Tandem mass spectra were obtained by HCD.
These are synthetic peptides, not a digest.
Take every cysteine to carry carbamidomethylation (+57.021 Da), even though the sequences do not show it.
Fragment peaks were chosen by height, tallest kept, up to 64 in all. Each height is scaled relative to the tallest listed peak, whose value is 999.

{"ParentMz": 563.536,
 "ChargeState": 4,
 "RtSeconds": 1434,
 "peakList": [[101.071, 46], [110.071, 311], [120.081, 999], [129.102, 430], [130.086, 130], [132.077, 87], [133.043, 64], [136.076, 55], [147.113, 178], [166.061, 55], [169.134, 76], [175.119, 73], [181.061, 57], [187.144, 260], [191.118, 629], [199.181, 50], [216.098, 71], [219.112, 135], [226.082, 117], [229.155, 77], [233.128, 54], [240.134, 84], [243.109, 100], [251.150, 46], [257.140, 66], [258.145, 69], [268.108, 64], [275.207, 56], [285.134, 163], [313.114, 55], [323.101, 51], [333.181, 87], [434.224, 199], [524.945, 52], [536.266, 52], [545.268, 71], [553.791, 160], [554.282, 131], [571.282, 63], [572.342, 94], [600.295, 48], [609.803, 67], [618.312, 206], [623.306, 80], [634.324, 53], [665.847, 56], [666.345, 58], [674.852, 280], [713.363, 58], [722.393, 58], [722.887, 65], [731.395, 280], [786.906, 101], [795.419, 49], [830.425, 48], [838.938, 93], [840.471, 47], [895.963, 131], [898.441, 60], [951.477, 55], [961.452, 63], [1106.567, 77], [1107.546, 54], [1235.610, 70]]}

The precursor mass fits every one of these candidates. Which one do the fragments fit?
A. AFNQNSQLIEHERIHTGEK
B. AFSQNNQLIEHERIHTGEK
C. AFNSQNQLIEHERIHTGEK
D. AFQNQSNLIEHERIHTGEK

Best fit: A

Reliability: very strong, 99%
Marked peaks:
ion	m/z
Q immonium	101.071
H immonium	110.071
F immonium	120.081
y(1)-H2O	129.102
y(1)-NH3	130.086
y(1)	147.113
a(2)	191.118
int. SQ	216.098
b(2)	219.112
int. NQ	243.109
int. IH	251.150
y(2)-H2O	258.145
y(3)	333.181
y(4)	434.224
y(9)-NH3++	545.268
y(9)++	553.791
y(5)	571.282
y(10)-NH3++	609.803
y(10)++	618.312
y(11)-H2O++	665.847
y(11)-H2O++ isotope	666.345
y(11)++	674.852
y(12)-H2O++	722.393
y(12)-NH3++	722.887
y(12)++	731.395
y(13)-NH3++	786.906
y(13)++	795.419
y(14)-NH3++	830.425
y(14)++	838.938
y(7)	840.471
y(15)++	895.963
b(16)-NH3++	951.477
y(9)	1106.567
y(10)	1235.610